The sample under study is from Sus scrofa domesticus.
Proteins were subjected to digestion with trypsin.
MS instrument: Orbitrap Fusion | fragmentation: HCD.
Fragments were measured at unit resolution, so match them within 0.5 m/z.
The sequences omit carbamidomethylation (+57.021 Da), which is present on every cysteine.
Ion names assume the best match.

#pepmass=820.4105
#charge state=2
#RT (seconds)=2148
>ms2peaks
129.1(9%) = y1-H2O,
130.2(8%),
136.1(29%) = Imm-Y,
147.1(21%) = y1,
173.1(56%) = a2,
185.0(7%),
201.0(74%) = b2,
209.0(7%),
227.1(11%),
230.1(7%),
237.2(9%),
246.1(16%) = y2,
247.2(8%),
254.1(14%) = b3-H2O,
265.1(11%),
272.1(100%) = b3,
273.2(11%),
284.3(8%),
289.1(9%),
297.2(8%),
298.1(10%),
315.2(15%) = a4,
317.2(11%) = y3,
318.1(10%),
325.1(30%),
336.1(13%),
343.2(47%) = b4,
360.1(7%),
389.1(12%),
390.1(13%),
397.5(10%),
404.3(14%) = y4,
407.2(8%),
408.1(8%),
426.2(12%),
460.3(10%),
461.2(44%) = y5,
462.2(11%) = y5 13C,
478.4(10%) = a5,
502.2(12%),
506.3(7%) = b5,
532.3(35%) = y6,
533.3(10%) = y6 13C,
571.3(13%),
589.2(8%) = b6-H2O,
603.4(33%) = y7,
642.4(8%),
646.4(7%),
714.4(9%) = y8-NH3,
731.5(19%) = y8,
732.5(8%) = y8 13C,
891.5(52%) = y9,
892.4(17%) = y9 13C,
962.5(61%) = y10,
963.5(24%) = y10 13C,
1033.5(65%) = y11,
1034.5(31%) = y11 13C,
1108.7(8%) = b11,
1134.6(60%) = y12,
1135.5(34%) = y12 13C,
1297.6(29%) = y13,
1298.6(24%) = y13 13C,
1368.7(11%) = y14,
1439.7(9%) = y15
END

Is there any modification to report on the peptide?
No, none to report.

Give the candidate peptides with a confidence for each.
SLAAYTAACQAAGSAVK
Confidence in the match: near certain, 99%

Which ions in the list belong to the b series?
b2, b3, b4, b5 and b11.

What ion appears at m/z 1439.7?
The peak at m/z 1439.7 is the ion y15, which here means the last 15 residues (AAYTAACQAAGSAVK), charge 1+.

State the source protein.
Fc gamma binding protein (FCGBP, A0A8D1ZJ65), residues 2247 to 2263 (shared; other genes: 3).